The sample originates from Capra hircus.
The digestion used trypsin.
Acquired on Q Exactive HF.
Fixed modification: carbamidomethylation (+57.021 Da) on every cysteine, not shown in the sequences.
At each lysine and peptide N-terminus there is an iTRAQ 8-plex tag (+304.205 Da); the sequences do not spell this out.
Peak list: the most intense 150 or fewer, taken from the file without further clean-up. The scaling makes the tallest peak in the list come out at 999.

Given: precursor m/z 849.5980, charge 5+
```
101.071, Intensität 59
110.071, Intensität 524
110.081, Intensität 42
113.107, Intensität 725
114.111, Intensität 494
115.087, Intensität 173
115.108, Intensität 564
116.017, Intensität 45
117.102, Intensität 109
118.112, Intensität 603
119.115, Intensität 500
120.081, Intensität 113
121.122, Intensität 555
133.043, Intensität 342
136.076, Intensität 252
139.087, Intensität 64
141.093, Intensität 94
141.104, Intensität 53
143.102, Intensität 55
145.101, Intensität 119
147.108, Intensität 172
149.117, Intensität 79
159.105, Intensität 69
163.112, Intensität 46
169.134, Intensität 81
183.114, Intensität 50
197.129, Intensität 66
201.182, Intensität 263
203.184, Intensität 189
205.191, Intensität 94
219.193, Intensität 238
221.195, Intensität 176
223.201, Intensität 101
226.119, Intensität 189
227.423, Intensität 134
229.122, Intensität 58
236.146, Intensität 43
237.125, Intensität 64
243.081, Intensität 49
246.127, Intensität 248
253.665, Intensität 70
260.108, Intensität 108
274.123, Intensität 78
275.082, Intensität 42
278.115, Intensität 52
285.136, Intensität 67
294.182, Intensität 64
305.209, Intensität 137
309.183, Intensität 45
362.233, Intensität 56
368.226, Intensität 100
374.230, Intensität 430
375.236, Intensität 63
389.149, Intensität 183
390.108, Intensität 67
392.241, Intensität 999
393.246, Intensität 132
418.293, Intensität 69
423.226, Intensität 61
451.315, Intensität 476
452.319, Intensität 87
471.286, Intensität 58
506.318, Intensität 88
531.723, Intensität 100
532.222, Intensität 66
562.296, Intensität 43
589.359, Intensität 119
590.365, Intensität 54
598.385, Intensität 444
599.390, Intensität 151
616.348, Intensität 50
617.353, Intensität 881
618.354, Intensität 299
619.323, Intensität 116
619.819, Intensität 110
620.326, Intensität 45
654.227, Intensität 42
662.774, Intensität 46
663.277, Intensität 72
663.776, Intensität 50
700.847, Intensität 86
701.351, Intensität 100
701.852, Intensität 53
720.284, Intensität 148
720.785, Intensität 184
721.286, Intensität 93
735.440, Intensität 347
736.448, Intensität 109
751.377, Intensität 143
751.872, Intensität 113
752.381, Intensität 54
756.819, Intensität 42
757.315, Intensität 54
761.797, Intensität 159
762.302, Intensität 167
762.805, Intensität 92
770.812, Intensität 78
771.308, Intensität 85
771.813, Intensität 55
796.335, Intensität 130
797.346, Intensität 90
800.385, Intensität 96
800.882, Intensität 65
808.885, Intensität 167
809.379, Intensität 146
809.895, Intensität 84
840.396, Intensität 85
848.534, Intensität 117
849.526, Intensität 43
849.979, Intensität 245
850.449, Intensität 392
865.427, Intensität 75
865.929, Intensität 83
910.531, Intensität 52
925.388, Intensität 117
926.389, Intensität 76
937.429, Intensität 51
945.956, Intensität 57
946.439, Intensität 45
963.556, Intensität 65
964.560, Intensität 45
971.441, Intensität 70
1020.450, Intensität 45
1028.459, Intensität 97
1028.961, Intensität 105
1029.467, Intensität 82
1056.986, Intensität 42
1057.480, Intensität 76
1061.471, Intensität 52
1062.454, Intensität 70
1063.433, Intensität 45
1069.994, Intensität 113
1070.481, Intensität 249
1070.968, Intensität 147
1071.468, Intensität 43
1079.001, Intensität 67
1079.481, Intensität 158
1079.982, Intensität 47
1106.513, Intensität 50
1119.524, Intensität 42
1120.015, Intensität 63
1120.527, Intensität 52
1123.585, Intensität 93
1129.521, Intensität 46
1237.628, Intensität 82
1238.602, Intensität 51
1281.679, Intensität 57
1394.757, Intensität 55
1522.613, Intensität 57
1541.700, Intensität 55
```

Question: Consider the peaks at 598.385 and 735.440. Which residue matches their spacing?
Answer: The distance between the peaks is 137.055, which fits the residue mass of histidine (H), 137.059.

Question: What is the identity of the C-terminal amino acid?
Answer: Lysine, K.

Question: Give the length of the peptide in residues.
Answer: Residues: 30.

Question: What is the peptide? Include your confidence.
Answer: SPQPPVEEEDEHFDDTVVCLDTYNCDLHFK
Chance of being right: 99%
Alternatives: none in contention

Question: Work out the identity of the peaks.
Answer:
* 451.315 = y1
* 598.385 = y2
* 735.440 = y3
* 368.226 = y3++
* 963.556 = y5
* 1123.585 = y6
* 562.296 = y6++
* 1237.628 = y7
* 619.323 = y7++
* 700.847 = y8++
* 751.377 = y9++
* 808.885 = y10++
* 865.427 = y11++
* 392.241 = b1
* 617.353 = b3
* 910.531 = b6
* 1541.700 = b11
* 1028.459 = b15++
* 1079.001 = b16++
* 800.385 = y10-NH3++
* 471.286 = b2-H2O
* 1069.994 = b16-H2O++
* 1070.481 = b16-NH3++
* 1119.524 = b17-H2O++
* 1120.015 = b17-NH3++
* 589.359 = a3
* 169.134 = PV-CO internal
* 197.129 = PV internal
* 226.119 = PQ internal
* 246.127 = CL-CO internal
* 260.108 = VC internal
* 274.123 = CL internal
* 275.082 = NC internal
* 278.115 = YN internal
* 285.136 = HF internal
* 294.182 = PPV internal
* 389.149 = CLD internal
* 390.108 = NCD internal
* 423.226 = PPVE internal
* 101.071 = Imm-Q
* 110.071 = Imm-H
* 133.043 = Imm-C(cam)
* 136.076 = Imm-Y
* 305.209 = tag ion
* 113.107 = reporter
* 114.111 = reporter
* 115.108 = reporter
* 117.102 = reporter
* 118.112 = reporter
* 119.115 = reporter
* 121.122 = reporter
* 393.246 = b1 isotope
* 452.319 = y1 isotope
* 590.365 = a3 isotope
* 599.390 = y2 isotope
* 618.354 = b3 isotope
* 619.819 = y7++ isotope
* 620.326 = y7++ 2nd isotope
* 701.351 = y8++ isotope
* 701.852 = y8++ 2nd isotope
* 736.448 = y3 isotope
* 751.872 = y9++ isotope
* 800.882 = y10-NH3++ isotope
* 865.929 = y11++ isotope
* 964.560 = y5 isotope
* 1028.961 = b15++ isotope
* 1029.467 = b15++ 2nd isotope